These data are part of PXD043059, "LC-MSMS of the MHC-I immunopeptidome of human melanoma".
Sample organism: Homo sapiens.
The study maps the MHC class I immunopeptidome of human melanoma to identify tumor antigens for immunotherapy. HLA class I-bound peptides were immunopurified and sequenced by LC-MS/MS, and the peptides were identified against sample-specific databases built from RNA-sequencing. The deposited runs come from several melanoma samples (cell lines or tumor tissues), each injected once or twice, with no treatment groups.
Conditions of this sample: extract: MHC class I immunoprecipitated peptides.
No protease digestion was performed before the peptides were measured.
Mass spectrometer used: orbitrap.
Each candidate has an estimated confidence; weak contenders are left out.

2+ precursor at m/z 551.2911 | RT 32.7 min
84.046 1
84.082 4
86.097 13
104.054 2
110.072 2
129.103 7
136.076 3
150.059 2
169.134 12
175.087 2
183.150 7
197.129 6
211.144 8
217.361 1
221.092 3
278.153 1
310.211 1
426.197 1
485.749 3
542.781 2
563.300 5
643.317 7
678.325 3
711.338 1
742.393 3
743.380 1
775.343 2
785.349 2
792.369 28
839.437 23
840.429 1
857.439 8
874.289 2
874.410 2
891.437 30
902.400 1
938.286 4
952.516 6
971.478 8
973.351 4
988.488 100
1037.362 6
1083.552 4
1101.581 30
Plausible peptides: {"LPVNDREKM": "secure, 99%"}
PTMs: none; Monoisotopic mass: 1100.5648 Da; Matched intensity: 66%; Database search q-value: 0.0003; Protein's organism: Homo sapiens; Order not shown by the fragments: R6-E7
Peak identities:
84.046  immonium E-H2O
84.082  immonium K-NH3
86.097  immonium L/I
104.054  immonium M
150.059  y1
169.134  PV-CO internal
183.150  a2
197.129  PV internal
211.144  b2
278.153  y2
310.211  b3
426.197  PVND internal
542.781  prec-NH3(2+)
563.300  y4
678.325  y5
711.338  PVNDRE internal
775.343  y6-NH3
792.369  y6
874.410  y7-NH3
891.437  y7
952.516  b8
988.488  y8